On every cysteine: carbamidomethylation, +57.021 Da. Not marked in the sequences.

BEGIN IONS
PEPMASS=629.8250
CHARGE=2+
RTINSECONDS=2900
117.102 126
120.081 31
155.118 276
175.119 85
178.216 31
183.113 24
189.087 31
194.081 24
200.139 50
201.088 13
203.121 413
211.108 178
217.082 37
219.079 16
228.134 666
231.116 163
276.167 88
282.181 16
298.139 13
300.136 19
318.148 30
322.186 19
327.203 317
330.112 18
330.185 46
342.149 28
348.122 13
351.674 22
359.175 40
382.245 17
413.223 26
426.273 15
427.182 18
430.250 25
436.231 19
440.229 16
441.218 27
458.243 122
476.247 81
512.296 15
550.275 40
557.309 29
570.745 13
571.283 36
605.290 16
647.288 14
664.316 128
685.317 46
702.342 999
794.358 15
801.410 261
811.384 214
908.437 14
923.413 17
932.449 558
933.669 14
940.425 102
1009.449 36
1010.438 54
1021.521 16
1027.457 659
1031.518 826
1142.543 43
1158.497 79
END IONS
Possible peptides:
- VQVMVPEAETR	99%
Error: -2.6 ppm; Intensity explained: 70%; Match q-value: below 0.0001; Measured neutral mass: 1257.635 Da; Residues whose order the peaks leave open: V1-Q2, A8-E9
What each peak is:
702.34  y6
1031.52  y9
228.13  b2
932.45  y8
203.12  internal-VM-CO
327.20  b3
801.41  y7
211.11  b2-NH3
231.12  internal-VM
458.24  b4
276.17  y2
175.12  y1
476.25  y4
200.14  a2
685.32  y6-NH3
330.19  internal-VMV
1142.54  y10-NH3
359.18  internal-QVM
571.28  y10-H2O++
557.31  b5
441.22  b4-NH3
430.25  a4
351.67  y6++
427.18  internal-PEAE
440.23  b4-H2O
605.29  y5
201.09  internal-EA
298.14  internal-PEA

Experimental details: The biological material was derived from Homo sapiens. Sample details: material: retinal pigment epithelium, organelle-enriched fraction; clinical group: no AMD (Minnesota Grading System stage 1). enzyme=trypsin. Note that the instrument was Orbitrap Fusion Lumos.